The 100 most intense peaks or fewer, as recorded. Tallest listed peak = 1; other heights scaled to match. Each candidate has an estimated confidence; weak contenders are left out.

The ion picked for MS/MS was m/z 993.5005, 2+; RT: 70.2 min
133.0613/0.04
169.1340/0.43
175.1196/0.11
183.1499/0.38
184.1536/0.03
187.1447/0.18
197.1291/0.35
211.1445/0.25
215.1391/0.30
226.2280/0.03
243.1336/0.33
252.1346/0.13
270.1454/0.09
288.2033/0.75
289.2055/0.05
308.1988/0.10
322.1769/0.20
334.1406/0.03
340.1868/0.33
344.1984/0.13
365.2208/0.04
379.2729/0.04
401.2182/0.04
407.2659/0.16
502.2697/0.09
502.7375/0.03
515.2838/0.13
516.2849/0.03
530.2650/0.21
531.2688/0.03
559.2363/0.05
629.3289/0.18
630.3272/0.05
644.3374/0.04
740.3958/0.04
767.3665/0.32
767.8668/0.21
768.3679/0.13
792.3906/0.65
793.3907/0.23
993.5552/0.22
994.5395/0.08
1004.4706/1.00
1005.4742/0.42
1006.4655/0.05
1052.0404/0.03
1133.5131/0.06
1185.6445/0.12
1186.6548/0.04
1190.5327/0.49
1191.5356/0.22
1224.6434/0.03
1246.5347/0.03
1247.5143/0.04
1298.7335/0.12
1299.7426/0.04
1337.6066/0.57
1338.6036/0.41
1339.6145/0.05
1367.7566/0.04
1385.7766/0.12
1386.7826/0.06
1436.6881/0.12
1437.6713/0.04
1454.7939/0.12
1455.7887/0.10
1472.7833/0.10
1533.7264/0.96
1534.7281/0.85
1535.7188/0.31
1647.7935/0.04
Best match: ELPLPVFGEPDYPEDIR [almost certain, 99%]
Modified residues: none; Bond coverage: 12 of 16; Protein's organism: Brucella abortus; Residues the ladder does not order: E1-L2, P10-D11, P13-D15
Peak annotations:
y1	175.1196
y2	288.2033
y5	629.3289
y6	792.3906
y8	1004.4706
y8++	502.7375
y9	1133.5131
y10	1190.5327
y11	1337.6066
y12	1436.6881
y13	1533.7264
y13++	767.3665
b2	243.1336
b3	340.1868
b3-H2O	322.1769
a2	215.1391
int(PV-CO)	169.1340
int(LP-CO)	183.1499
int(PV)	197.1291
int(LP)	211.1445
int(PLP)	308.1988
int(FGE)	334.1406
int(PVF)	344.1984
int(PVFG)	401.2182
int(PLPV)	407.2659
int(PVFGE)	530.2650
int(LP-CO) isotope	184.1536
y2 isotope	289.2055
int(PVFGE) isotope	531.2688
y5 isotope	630.3272
y13++ isotope	767.8668
y13++ 2nd isotope	768.3679
y6 isotope	793.3907
y8 isotope	1005.4742
y10 isotope	1191.5356
y11 isotope	1338.6036
y11 2nd isotope	1339.6145
y13 isotope	1534.7281
y13 2nd isotope	1535.7188

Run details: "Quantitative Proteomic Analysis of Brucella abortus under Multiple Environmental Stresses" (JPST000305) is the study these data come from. Sample species: Brucella abortus. Recorded for this sample: strain: 104-M; material: cells. Proteins were cut into peptides with trypsin. Instrument for these spectra: Q Exactive.